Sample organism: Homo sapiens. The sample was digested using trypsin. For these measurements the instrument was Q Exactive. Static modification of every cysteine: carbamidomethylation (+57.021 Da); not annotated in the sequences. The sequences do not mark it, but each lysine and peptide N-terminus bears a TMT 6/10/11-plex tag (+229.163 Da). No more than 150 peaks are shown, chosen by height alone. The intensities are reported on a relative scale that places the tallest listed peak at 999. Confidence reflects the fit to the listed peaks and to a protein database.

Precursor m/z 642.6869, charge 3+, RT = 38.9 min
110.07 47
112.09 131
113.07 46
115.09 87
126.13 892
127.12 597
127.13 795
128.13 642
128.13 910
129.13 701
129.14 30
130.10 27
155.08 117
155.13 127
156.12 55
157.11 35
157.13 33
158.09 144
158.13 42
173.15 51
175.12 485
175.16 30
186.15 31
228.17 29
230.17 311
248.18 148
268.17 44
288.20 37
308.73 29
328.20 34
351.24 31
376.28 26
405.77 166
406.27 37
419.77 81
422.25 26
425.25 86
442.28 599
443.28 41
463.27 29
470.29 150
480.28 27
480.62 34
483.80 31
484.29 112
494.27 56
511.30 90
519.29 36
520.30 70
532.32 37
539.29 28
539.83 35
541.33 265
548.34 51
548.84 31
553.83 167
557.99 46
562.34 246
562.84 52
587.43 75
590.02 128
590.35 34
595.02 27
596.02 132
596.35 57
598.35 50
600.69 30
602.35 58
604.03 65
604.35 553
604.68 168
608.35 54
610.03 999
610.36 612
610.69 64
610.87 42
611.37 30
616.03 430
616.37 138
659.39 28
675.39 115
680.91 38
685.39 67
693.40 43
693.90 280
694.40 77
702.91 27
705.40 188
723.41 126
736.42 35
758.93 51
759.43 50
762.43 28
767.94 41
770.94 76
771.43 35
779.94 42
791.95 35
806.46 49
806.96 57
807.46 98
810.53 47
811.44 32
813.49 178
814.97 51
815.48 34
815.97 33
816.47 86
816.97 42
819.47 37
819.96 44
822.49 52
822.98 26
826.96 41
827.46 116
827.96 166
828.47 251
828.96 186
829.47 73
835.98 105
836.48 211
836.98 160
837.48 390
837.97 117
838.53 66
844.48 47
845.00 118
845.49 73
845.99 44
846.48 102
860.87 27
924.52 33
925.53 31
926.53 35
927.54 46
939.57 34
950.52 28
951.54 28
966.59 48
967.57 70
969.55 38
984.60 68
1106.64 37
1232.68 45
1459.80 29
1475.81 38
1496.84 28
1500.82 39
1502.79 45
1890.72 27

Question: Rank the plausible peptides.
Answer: KGGHERPPS(ph)PGLR, probability 0.99

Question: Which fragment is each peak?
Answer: 110.07 (immonium H), 112.09 (immonium R-NH3), 126.13 (reporter), 127.12 (reporter), 127.13 (reporter), 128.13 (reporter), 128.13 (reporter), 129.13 (reporter), 129.14 (reporter), 157.11 (y1-H2O), 158.09 (y1-NH3), 175.12 (y1), 230.17 (tag ion), 268.17 (int PGL), 288.20 (y2), 328.20 (y3-NH3), 351.24 (b3^2+), 419.77 (b4^2+), 425.25 (y4-NH3), 442.28 (y4), 443.28 (y4 iso1), 484.29 (b5^2+), 511.30 (y5-H3PO4), 553.83 (b6-NH3^2+), 562.34 (b6^2+), 562.84 (b6^2+ iso1), 587.43 (b1), 602.35 (b7-NH3^2+), 608.35 (y6-H3PO4), 610.03 (precursor-H3PO4^3+), 610.36 (precursor-H3PO4^3+ iso1), 610.69 (precursor-H3PO4^3+ iso2), 659.39 (b8^2+), 693.90 (b9-H3PO4^2+), 694.40 (b9-H3PO4^2+ iso1), 705.40 (y7-H3PO4), 770.94 (b11-H3PO4^2+), 810.53 (a4), 838.53 (b4), 939.57 (a5), 967.57 (b5), 1106.64 (b6-NH3)

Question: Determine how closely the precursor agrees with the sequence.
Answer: m/z calculated: 642.6874. Resulting error: -0.7 ppm.